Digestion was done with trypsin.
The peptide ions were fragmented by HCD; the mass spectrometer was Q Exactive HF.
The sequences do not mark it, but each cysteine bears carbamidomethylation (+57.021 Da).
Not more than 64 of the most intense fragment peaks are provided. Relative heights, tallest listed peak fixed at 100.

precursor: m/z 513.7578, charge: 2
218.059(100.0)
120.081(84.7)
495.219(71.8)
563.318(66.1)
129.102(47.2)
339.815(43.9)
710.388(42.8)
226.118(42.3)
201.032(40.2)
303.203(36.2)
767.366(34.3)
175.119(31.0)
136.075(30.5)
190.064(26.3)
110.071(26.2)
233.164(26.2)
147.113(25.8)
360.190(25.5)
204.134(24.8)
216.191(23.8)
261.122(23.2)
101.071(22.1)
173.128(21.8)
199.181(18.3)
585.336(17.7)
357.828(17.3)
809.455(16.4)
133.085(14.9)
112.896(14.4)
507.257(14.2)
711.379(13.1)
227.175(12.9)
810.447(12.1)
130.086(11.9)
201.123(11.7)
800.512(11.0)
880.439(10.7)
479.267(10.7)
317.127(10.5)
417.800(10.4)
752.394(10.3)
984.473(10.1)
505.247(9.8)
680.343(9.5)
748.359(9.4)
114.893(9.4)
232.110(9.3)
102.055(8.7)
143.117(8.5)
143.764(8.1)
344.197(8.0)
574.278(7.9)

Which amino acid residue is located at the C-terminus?
K (lysine).

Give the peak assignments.
immonium F at 120.08, y1-H2O at 129.10, y1-NH3 at 130.09, immonium Y at 136.08, y1 at 147.11, a2 at 190.06, y2 at 204.13, b2 at 218.06, y3 at 303.20, b3 at 317.13, internal-VFP at 344.20, internal-PYV at 360.19, parent-NH3++ at 505.25, internal-VFPY at 507.26, y5 at 563.32, y6 at 710.39, y7 at 809.46

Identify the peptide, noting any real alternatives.
GCVFPYVGK
Confidence: 99%

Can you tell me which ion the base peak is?
It is b2 at m/z 218.059: the first 2 residues (GC), charge 1+.

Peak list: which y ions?
y1, y2, y3, y5, y6 and y7.

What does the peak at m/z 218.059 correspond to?
mz=218.059; ion=b2; description=the first 2 residues (GC), charge 1+

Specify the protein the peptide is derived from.
Signal peptidase complex subunit 3 (H312_00151, A0A059F5D6), residues 124 to 132.